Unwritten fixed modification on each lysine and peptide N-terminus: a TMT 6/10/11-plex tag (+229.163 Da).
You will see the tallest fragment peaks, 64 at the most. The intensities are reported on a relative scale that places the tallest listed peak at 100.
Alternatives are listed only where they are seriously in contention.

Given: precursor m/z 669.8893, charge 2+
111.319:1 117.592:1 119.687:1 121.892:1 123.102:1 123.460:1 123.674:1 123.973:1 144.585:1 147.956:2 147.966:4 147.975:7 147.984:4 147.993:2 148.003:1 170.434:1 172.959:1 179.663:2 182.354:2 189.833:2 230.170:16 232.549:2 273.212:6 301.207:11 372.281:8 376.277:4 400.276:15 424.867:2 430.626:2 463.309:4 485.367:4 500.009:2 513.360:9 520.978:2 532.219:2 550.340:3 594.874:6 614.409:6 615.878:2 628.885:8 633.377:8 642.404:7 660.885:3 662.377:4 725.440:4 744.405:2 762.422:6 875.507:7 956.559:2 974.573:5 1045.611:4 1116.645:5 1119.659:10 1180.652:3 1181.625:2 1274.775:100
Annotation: 230.170 (cleaved tag), 400.276 (b_2), 301.207 (b_1), 513.360 (b_3), 372.281 (a_2), 633.377 (y_4-CH4SO), 642.404 (b_4), 875.507 (y_6-CH4SO), 614.409 (a_4), 762.422 (y_5-CH4SO), 273.212 (a_1), 974.573 (y_7-CH4SO), 463.309 (y_2), 485.367 (a_3), 376.277 (y_1), 725.440 (b_5-CH4SO), 550.340 (y_3), 660.885 (p-H2O++)
Rank 1: AVIEM[Oxidation]SSK (secure)
Modifications: oxidation on M5; Molecular formula: C52[13C]8H105N11[15N]2O18S; Mass error: +0.8 ppm; Residues the ladder does not order: none

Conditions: The biological material was derived from Canis lupus familiaris. Time-resolved APEX2 proximity proteomics of ZO-1 in MDCK-II cells after a calcium switch, to follow how tight junction composition changes during belt assembly. Samples are compared with the calcium-depleted state (time zero) using TMT10plex labelling. Conditions of this sample: strain: MDCK-II. The protein sample was treated with trypsin for digestion. Mass spectrometer: Orbitrap Fusion Lumos.